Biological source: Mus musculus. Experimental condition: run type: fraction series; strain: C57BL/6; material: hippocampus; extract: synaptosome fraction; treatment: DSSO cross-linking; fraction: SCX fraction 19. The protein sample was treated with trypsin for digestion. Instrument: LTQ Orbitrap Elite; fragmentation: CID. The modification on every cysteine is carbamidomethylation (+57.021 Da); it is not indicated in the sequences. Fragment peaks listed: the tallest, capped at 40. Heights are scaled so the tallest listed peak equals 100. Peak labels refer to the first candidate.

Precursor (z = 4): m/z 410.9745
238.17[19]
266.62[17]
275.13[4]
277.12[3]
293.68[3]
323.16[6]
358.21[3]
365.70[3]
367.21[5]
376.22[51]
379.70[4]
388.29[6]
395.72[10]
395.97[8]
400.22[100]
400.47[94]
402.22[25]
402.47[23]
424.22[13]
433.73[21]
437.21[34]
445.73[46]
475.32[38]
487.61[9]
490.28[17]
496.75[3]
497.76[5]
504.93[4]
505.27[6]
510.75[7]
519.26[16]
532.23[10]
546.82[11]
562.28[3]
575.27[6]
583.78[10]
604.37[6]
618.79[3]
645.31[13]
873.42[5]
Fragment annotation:
388.29	y3 +LKK
475.32	y4 +S
238.17	y4++
604.37	y5 +E
376.22	y6++ +F
433.73	y7++ +D
490.28	y8++ +L
546.82	y9++ +L
487.61	y12+++ +RPD
275.13	b4++
445.73	b7++ +LLD
519.26	b8++ +F
583.78	b9++ +E
293.68	y5-H2O++
367.21	y6-H2O++
532.23	b4-NH3
266.62	b4-NH3++
645.31	b5-NH3
323.16	b5-NH3++
379.70	b6-NH3++
873.42	b7-NH3
437.21	b7-NH3++
510.75	b8-NH3++
575.27	b9-NH3++
618.79	b10-NH3++
277.12	int. FE
Match: [Carbamyl]-HRPDLLDFESLKK 0.70 / other 0.30
Neutral mass: 1639.869 Da